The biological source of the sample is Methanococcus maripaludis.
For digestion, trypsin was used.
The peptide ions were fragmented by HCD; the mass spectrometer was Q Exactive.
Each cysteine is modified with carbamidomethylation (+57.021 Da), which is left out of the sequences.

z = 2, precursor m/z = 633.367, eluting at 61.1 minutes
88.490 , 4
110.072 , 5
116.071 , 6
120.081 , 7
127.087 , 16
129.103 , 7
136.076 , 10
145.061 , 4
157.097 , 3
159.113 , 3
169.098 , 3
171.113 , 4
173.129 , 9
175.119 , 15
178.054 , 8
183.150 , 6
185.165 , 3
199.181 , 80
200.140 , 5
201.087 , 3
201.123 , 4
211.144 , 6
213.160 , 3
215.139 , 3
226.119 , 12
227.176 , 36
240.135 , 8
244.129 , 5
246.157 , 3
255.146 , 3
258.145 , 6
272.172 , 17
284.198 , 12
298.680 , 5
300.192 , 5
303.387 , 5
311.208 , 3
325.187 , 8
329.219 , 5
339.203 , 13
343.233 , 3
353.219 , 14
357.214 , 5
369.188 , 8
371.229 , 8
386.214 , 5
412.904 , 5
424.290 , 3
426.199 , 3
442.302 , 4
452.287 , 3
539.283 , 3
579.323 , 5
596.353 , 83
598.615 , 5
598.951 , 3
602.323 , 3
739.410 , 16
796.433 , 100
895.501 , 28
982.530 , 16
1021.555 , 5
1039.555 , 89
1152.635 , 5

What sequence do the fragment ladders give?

The 2+ precursor at m/z 633.367 corresponds to a neutral mass of 1264.719 Da.

y ions in order from the C-terminus, measured from water plus a proton (19.018):
y1 175.119: +156.101 = R
y2 272.172: +97.053 = P
y3 386.214: +114.042 = N
y5 596.353: +210.139 = perhaps L/I + P (order unknown)
y6 739.410: +143.057 = E(+14.02)
y7 796.433: +57.023 = G
y8 895.501: +99.068 = V
y9 982.530: +87.029 = S
y10 1039.555: +57.025 = G
y11 1152.635: +113.080 = L/I
Gap between the last y ion and the whole peptide (MH+): 113.09 = L/I

b series, reading in from the N-terminus, initial value a proton (1.007):
b2 227.176: +226.169 = possibly L/I + L/I
b3 284.198: +57.022 = G
b4 371.229: +87.031 = S

Result: LLGSVGE(+14.02)(210.139 Da)NPR, incomplete where a mass is shown. I and L are not distinguished.

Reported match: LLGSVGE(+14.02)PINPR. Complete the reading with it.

210.139 = PI (calculated 210.137)
Peptide mass: 1264.714 Da (calculated).

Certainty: good
Fragment matches:
- int(VG-CO), 129.103
- int(GS), 145.061
- int(VG), 157.097
- int(LG), 171.113
- y1, 175.119
- int(PI-CO), 183.150
- a2, 199.181
- int(GE(+14.02)), 201.087
- int(PI), 211.144
- int(GSV-H2O), 226.119
- b2, 227.176
- int(LGS-H2O), 240.135
- int(GSV), 244.129
- y2-NH3, 255.146
- int(LGS), 258.145
- y2, 272.172
- b3, 284.198
- int(PIN), 325.187
- a4, 343.233
- b4-H2O, 353.219
- int(LGSV), 357.214
- y3-NH3, 369.188
- b4, 371.229
- y3, 386.214
- b5-H2O, 452.287
- y5-NH3, 579.323
- y5, 596.353
- y6, 739.410
- y7, 796.433
- y8, 895.501
- y9, 982.530
- y10, 1039.555
- y11, 1152.635